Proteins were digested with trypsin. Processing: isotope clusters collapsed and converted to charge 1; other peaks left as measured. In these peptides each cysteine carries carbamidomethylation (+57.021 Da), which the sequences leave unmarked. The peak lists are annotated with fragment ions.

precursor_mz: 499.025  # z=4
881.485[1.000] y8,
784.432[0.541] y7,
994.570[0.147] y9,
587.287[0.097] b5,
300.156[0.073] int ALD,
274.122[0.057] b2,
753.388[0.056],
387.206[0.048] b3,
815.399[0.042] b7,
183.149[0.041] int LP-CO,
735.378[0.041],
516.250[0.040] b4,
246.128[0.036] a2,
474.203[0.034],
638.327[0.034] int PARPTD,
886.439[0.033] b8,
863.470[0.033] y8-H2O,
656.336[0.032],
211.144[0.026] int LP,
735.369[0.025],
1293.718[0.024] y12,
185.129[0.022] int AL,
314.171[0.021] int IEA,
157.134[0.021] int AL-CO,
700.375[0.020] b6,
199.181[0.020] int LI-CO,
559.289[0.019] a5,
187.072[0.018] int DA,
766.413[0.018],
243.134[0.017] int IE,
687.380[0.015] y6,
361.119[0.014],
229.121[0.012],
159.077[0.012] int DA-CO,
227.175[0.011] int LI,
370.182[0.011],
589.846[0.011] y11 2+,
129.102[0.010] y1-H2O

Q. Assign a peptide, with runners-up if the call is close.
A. CLIEALDAILPPARPTDK - near certain, 99%

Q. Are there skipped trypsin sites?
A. Count: 0.

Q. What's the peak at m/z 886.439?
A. m/z 886.439 is due to b8, that is, the first 8 residues (CLIEALDA), charge 1+.